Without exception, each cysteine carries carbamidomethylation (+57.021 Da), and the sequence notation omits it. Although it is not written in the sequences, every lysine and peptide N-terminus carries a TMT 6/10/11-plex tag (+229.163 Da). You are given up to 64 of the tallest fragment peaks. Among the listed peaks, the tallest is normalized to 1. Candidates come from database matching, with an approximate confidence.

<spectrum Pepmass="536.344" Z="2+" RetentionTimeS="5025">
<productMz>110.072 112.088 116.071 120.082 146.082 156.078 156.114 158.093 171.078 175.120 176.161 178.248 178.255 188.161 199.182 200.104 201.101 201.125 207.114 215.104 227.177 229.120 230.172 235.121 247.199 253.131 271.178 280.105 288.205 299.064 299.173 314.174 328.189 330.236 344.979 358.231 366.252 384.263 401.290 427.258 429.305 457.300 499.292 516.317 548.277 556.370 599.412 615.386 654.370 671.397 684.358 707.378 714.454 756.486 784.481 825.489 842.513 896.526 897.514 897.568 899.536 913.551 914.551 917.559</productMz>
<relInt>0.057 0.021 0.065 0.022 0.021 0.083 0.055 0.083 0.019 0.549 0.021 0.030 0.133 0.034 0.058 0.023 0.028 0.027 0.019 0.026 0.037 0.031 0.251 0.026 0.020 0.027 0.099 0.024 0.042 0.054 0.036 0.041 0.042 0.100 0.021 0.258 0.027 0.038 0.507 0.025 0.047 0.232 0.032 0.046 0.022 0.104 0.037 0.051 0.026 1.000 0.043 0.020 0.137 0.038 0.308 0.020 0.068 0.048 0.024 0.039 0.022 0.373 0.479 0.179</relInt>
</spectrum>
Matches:
  QVVDLIR - very high, 99%
Mods: only the fixed ones; Elemental formula: C45[13C]4H87N12[15N]O13; Calculated monoisotopic mass: 1070.6651 Da; Share of listed intensity explained: 66%; Bond coverage: 6 of 6; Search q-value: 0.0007; From protein: Large ribosomal subunit protein uL22 (rplV, B8G1X1); Position in protein: 20-26; Protein's organism: Desulfitobacterium hafniense; Order not shown by the fragments: none
Annotation:
R-NH3 immonium: 112.088
y1-NH3: 158.093
y1: 175.120
internal LI-CO: 199.182
internal DL-CO: 201.125
internal VD: 215.104
internal LI: 227.177
internal DL: 229.120
tag ion: 230.172
y2-NH3: 271.178
y2: 288.205
internal VVD: 314.174
internal VDL: 328.189
a1: 330.236
b1: 358.231
y3-NH3: 384.263
y3: 401.290
internal VVDL: 427.258
a2: 429.305
b2: 457.300
y4-NH3: 499.292
y4: 516.317
b3: 556.370
y5: 615.386
b4-NH3: 654.370
b4: 671.397
y6: 714.454
a5: 756.486
b5: 784.481
b6: 897.568

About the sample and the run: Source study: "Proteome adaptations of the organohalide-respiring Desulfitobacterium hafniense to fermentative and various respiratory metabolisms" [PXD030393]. Taxon: Desulfitobacterium hafniense DCB-2. Recorded for this sample: strain: DCB-2; material: cells; extract: OFF-Gel peptide fraction; fraction: 10. Peptides were produced with trypsin as the protease. Acquisition: HCD on Orbitrap Fusion Lumos.